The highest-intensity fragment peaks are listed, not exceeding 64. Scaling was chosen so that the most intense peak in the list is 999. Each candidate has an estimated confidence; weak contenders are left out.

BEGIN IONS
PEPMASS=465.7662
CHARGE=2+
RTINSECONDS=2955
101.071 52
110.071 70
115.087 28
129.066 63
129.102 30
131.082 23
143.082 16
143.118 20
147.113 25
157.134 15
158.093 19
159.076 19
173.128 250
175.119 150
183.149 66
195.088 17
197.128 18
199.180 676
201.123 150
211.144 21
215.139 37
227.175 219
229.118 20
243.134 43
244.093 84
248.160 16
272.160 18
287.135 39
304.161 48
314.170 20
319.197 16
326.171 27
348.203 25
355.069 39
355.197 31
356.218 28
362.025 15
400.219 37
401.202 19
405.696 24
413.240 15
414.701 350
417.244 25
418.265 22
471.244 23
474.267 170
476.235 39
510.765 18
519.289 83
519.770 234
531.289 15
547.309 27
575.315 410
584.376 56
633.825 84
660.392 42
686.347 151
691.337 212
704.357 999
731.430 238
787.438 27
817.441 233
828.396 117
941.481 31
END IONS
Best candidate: LLETGIER (99%)
Elemental formula: C40H71N11O14
Monoisotopic mass: 929.5182 Da
Error: -0.4 ppm
Explained intensity: 54%
Bond coverage: 7 of 7
From protein: protein-serine/threonine phosphatase (CHLRE_04g218150v5, A0A2K3DU16)
Position in protein: 304-311
Organism: Chlamydomonas reinhardtii
Measured neutral mass: 929.518 Da
Order not shown by the fragments: none
Explained peaks: 704.357 is y6; 199.180 is a2; 575.315 is y5; 817.441 is y7; 227.175 is b2; 474.267 is y4; 686.347 is y6-H2O; 175.119 is y1; 304.161 is y2; 243.134 is int. LE; 287.135 is y2-NH3; 400.219 is y3-NH3; 215.139 is int. LE-CO; 356.218 is b3; 417.244 is y3; 131.082 is int. TG-CO; 158.093 is y1-NH3; 401.202 is int. LETG; 159.076 is int. TG
Apparently also in the isolation window: TVALEVATK [z=2] - 147.113 is y1; 201.123 is b2; 248.160 is y2; 272.160 is b3; 319.197 is y3; 418.265 is y4; 547.309 is y5; 660.392 is y6; 731.430 is y7

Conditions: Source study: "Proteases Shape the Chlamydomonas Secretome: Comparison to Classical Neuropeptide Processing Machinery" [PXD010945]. Taxonomy: Chlamydomonas reinhardtii. The sample: material: soluble secretome of mating gametes; extract: SDS-PAGE gel slice, tryptic digest. Protein digestion was performed with trypsin. Acquired on Orbitrap Fusion.